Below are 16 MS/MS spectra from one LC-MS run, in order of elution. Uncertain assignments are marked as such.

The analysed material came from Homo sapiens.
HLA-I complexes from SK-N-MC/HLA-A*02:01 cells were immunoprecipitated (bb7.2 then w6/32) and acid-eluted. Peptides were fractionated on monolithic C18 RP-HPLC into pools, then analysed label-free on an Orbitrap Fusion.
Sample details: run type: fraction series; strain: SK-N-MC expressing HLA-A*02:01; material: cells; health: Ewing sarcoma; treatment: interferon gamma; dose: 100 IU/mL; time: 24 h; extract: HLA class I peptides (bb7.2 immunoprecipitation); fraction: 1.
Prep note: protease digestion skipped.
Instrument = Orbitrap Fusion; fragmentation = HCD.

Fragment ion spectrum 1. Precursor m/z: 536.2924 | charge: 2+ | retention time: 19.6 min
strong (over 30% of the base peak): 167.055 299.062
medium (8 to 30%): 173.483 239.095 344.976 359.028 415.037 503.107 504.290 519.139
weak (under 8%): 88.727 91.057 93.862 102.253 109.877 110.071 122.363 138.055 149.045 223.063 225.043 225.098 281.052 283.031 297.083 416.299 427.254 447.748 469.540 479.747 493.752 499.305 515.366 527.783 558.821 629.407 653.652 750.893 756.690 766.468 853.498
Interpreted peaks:
m/z 416.299: y_3
m/z 515.366: y_4
m/z 629.407: y_5
m/z 766.468: y_6
m/z 853.498: y_7
m/z 427.254: y_7²⁺
m/z 504.290: p-CH4SO²⁺
m/z 110.071: imm(H)
Candidate: AM[+15.9949]SHNVKRL
Reliability: 0.90
PTMs: oxidation on M2
Precursor error: +4.4 ppm
Intensity explained: 10%

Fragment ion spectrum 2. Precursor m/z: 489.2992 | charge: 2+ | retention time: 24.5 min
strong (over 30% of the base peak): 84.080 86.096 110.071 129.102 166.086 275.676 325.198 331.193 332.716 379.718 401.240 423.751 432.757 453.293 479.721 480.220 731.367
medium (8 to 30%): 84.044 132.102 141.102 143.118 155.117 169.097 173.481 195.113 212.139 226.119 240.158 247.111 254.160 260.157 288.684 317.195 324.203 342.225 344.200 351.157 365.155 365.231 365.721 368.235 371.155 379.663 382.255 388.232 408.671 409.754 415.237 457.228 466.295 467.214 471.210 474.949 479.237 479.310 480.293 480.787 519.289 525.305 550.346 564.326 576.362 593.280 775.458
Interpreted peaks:
m/z 132.102: y_1
m/z 525.305: y_5
m/z 169.097: b_2
m/z 325.198: b_3
m/z 453.293: b_4
m/z 550.346: b_5
m/z 275.676: b_5²⁺
m/z 324.203: b_6²⁺
m/z 775.458: b_7
m/z 388.232: b_7²⁺
m/z 423.751: b_8²⁺
m/z 379.718: b_7-NH3²⁺
m/z 415.237: b_8-NH3²⁺
m/z 141.102: a_2
m/z 480.293: p-H2O²⁺
m/z 480.787: p-NH3²⁺
m/z 382.255: PRK internal
m/z 479.310: PRKP internal
m/z 576.362: PRKPP internal
m/z 84.044: imm(Q-NH3)
m/z 84.080: imm(K-NH3)
m/z 86.096: imm(L/I)
Candidate: APRKPPQAL
Reliability: 0.90
PTMs: none
Precursor error: +2.1 ppm
Intensity explained: 36%

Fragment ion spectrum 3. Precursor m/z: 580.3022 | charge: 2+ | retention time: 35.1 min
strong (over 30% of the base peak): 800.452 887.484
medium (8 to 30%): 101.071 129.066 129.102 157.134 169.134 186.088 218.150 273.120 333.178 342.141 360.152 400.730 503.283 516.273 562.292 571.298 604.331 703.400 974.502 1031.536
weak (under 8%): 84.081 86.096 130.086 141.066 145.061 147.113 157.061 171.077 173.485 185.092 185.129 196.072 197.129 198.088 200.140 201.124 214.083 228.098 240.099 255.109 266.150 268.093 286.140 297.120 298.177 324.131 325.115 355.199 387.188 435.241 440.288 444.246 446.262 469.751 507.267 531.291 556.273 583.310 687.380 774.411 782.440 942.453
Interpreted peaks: none
Candidate: no reliable match

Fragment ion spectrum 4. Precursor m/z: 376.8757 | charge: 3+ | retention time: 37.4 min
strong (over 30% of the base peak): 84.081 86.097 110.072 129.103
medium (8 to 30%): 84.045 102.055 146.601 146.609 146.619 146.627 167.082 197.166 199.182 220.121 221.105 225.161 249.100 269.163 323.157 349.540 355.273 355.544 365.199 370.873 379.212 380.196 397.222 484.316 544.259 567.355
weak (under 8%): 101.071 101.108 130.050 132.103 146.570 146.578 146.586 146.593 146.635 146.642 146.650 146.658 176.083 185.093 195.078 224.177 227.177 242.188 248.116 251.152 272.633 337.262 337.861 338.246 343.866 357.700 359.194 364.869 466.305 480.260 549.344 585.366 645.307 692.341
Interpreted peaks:
m/z 132.103: y_1
m/z 269.163: y_2
m/z 397.222: y_3
m/z 544.259: y_4
m/z 272.633: y_4²⁺
m/z 645.307: y_5
m/z 323.157: y_5²⁺
m/z 242.188: b_2
m/z 355.273: b_3
m/z 484.316: b_4
m/z 585.366: b_5
m/z 251.152: y_2-H2O
m/z 379.212: y_3-H2O
m/z 380.196: y_3-NH3
m/z 480.260: y_4-CH4SO
m/z 224.177: b_2-H2O
m/z 225.161: b_2-NH3
m/z 337.262: b_3-H2O
m/z 338.246: b_3-NH3
m/z 466.305: b_4-H2O
m/z 567.355: b_5-H2O
m/z 357.700: b_6-H2O²⁺
m/z 101.108: a_1
m/z 355.544: p-CH4SO³⁺
m/z 370.873: p-H2O³⁺
m/z 84.045: imm(E-H2O)
m/z 84.081: imm(K-NH3)
m/z 86.097: imm(L/I)
m/z 101.071: imm(Q)
m/z 102.055: imm(E)
m/z 110.072: imm(H)
Candidate: KLLETM[+15.9949]QHL
Reliability: 0.99
PTMs: oxidation on M6
Precursor error: +3.9 ppm
Intensity explained: 61%

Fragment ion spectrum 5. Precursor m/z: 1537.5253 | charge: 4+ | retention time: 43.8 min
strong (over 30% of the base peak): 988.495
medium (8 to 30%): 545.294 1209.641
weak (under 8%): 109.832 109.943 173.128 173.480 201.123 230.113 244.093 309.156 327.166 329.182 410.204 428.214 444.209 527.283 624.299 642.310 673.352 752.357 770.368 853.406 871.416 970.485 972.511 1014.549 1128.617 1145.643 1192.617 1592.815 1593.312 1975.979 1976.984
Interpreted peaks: none
Candidate: unknown

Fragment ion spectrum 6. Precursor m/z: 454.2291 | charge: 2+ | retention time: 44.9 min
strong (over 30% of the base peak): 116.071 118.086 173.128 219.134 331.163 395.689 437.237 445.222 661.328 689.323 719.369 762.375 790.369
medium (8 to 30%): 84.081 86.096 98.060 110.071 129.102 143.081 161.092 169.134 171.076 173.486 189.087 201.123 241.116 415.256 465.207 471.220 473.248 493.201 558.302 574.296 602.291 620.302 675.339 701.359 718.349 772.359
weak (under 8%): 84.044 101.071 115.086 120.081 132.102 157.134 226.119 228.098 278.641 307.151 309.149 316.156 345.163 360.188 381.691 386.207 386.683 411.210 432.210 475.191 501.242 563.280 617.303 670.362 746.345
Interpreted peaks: none
Candidate: no confident match

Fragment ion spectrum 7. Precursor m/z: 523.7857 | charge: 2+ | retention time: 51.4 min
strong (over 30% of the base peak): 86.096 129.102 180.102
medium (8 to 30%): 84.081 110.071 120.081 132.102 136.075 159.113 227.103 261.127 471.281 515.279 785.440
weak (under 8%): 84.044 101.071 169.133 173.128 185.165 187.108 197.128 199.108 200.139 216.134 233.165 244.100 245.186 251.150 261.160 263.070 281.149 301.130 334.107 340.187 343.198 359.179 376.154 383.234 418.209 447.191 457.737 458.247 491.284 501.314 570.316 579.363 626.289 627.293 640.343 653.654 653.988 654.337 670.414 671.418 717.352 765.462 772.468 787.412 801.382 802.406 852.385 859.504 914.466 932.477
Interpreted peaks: none
Candidate: no confident match

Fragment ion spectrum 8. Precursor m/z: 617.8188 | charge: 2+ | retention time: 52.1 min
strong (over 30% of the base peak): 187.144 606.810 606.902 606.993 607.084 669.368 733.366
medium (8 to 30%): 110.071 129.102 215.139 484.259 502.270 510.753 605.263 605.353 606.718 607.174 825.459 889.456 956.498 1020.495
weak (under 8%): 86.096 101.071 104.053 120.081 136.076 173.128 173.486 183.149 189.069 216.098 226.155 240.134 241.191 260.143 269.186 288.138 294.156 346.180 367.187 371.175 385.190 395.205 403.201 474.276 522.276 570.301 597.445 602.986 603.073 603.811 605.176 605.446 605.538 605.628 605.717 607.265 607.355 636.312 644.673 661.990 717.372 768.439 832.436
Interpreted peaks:
m/z 636.312: y_6
m/z 733.366: y_7
m/z 367.187: y_7²⁺
m/z 832.436: y_8
m/z 889.456: y_9
m/z 1020.495: y_10
m/z 510.753: y_10²⁺
m/z 215.139: b_2
m/z 346.180: b_3
m/z 403.201: b_4
m/z 502.270: b_5
m/z 669.368: y_7-CH4SO
m/z 768.439: y_8-CH4SO
m/z 825.459: y_9-CH4SO
m/z 956.498: y_10-CH4SO
m/z 385.190: b_4-H2O
m/z 484.259: b_5-H2O
m/z 187.144: a_2
m/z 474.276: a_5
m/z 288.138: MGV internal
m/z 86.096: imm(L/I)
m/z 104.053: imm(M)
Candidate: TLMGVPGRTM[+15.9949]GV
Reliability: 0.90
PTMs: oxidation on M10
Precursor error: +1.7 ppm
Intensity explained: 43%

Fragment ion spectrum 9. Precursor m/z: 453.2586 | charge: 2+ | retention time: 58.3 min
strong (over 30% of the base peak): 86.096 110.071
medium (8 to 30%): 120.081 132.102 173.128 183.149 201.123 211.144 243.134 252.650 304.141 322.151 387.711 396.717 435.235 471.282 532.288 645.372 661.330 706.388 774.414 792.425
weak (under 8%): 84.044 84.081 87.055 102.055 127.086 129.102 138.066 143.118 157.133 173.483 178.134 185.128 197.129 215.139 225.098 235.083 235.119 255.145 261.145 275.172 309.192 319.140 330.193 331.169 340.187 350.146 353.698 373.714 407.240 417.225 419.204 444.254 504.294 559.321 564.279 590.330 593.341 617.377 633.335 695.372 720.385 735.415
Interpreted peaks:
m/z 132.102: y_1
m/z 261.145: y_2
m/z 471.282: y_4
m/z 695.372: y_6
m/z 792.425: y_7
m/z 396.717: y_7²⁺
m/z 211.144: b_2
m/z 435.235: b_4
m/z 532.288: b_5
m/z 645.372: b_6
m/z 774.414: b_7
m/z 387.711: b_7²⁺
m/z 243.134: y_2-H2O
m/z 590.330: y_5-H2O
m/z 417.225: b_4-H2O
m/z 183.149: a_2
m/z 407.240: a_4
m/z 504.294: a_5
m/z 617.377: a_6
m/z 444.254: p-H2O²⁺
m/z 225.098: SH internal
m/z 235.119: HP internal
m/z 304.141: PSH-H2O internal
m/z 322.151: PSH internal
m/z 340.187: PLE internal
m/z 419.204: PSHP internal
m/z 661.330: PSHPLE internal
m/z 84.044: imm(E-H2O)
m/z 86.096: imm(L/I)
m/z 102.055: imm(E)
m/z 110.071: imm(H)
Candidate: LPSHPLEL
Reliability: 0.90
PTMs: none
Precursor error: +0.9 ppm
Intensity explained: 73%

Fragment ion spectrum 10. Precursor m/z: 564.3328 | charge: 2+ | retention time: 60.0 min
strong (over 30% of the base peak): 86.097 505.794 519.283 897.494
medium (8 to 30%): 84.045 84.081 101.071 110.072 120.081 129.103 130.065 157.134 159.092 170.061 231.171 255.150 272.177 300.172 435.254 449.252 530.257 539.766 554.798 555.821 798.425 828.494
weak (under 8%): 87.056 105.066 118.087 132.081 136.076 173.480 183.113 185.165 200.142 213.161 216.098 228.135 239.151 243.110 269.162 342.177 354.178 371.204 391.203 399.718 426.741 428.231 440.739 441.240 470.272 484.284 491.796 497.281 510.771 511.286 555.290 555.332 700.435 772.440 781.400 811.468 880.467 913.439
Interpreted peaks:
m/z 231.171: y_2
m/z 700.435: y_7
m/z 828.494: y_9
m/z 300.172: b_2
m/z 428.231: b_4
m/z 897.494: b_9
m/z 449.252: b_9²⁺
m/z 213.161: y_2-H2O
m/z 811.468: y_9-NH3
m/z 880.467: b_9-NH3
m/z 440.739: b_9-NH3²⁺
m/z 272.177: a_2
m/z 555.332: p-H2O²⁺
m/z 555.821: p-NH3²⁺
m/z 243.110: GAN internal
m/z 371.204: ANGK internal
m/z 84.081: imm(K-NH3)
m/z 86.097: imm(L/I)
m/z 87.056: imm(N)
m/z 159.092: imm(W)
m/z 441.240: b_9-NH3²⁺ isotope
Candidate: WLGANGKVAVI
Reliability: 0.40
Next best: WLGANGKAVVI (confidence 0.15)

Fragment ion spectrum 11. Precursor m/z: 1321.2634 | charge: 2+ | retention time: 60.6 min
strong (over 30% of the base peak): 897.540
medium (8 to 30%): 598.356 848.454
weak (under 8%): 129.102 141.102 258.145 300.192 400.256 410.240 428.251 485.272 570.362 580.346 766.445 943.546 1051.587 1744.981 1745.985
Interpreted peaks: none
Candidate: no reliable match

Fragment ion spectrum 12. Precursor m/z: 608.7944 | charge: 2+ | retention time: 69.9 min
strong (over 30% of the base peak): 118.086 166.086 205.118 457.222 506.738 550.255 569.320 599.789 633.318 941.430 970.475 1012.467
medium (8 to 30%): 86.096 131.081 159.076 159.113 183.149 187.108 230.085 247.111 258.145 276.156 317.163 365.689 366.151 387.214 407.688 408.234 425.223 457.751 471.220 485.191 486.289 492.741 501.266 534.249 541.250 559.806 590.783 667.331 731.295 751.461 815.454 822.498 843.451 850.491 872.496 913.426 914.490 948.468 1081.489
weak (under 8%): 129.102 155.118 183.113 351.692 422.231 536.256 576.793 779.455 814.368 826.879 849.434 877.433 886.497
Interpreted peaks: none
Candidate: no reliable match

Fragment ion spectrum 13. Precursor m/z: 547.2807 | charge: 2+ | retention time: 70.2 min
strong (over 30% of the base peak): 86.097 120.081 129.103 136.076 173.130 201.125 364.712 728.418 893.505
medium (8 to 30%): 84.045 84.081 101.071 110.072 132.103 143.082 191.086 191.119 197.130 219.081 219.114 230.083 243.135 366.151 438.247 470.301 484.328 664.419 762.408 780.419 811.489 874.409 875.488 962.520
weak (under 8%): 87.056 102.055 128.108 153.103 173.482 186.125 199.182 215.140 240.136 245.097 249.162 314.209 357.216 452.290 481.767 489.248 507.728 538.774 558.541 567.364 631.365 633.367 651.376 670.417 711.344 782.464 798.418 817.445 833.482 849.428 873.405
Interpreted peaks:
m/z 132.103: y_1
m/z 484.328: y_4
m/z 631.365: y_5
m/z 728.418: y_6
m/z 364.712: y_6²⁺
m/z 875.488: y_7
m/z 438.247: y_7²⁺
m/z 219.081: b_2
m/z 366.151: b_3
m/z 567.364: y_5-CH4SO
m/z 664.419: y_6-CH4SO
m/z 811.489: y_7-CH4SO
m/z 191.086: a_2
m/z 538.774: p-NH3²⁺
m/z 86.097: imm(L/I)
m/z 120.081: imm(F)
Candidate: SMFPM[+15.9949]PRVI
Reliability: 0.95
PTMs: oxidation on M5
Precursor error: +0.8 ppm
Intensity explained: 41%
Likely also present: TVLEKVYEL, charge 2, m/z 547.31; its peaks: b_2 201.125, b_3 314.209, y_5 651.376, b_6 670.417, y_6 780.419, b_7 833.482, y_7 893.505

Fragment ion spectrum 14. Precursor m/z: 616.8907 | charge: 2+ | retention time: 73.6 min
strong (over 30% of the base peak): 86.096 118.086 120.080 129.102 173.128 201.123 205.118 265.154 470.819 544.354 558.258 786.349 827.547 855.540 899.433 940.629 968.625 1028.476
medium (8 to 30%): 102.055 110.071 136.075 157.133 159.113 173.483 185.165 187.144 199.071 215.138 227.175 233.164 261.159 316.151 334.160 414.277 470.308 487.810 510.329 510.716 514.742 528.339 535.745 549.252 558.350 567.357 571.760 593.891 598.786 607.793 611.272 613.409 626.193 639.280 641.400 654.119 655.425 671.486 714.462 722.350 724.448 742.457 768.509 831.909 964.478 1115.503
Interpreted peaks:
m/z 118.086: y_1
m/z 265.154: y_2
m/z 201.123: b_2
m/z 470.308: b_4
m/z 655.425: b_6
m/z 742.457: b_7
m/z 855.540: b_8
m/z 968.625: b_9
m/z 558.350: b_10²⁺
m/z 724.448: b_7-H2O
m/z 173.128: a_2
m/z 714.462: a_7
m/z 827.547: a_8
m/z 940.629: a_9
m/z 86.096: imm(L/I)
m/z 120.080: imm(F)
Candidate: SLIRGKSLLFV
Reliability: 0.99
PTMs: none
Precursor error: +1.3 ppm
Intensity explained: 37%
Likely also present: KM[+15.9949]FESFIESV, charge 2, m/z 616.80; its peaks: y_2 205.118, y_3 334.160, b_5 639.280, b_6 786.349, b_7 899.433, b_8 1028.476, b_9 1115.503

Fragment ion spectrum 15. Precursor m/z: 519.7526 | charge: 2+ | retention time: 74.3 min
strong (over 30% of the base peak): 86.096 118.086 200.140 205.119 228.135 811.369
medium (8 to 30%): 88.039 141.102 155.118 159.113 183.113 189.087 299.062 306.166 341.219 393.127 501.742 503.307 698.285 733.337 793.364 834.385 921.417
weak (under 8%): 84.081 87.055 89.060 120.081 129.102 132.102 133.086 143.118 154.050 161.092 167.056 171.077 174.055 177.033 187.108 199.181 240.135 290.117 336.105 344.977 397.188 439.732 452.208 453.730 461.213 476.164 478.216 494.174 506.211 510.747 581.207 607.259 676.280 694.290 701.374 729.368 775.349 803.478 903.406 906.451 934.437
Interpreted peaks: none
Candidate: none found

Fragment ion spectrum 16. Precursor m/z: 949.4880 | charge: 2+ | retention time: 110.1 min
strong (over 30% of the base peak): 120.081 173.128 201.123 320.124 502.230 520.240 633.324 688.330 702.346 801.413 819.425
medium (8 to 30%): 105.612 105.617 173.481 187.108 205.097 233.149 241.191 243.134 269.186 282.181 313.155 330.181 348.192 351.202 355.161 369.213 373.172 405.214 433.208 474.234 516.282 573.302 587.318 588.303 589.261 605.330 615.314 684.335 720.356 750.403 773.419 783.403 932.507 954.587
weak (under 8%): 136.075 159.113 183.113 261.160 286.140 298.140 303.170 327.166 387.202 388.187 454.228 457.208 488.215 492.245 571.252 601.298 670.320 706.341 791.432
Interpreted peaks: none
Candidate: no reliable match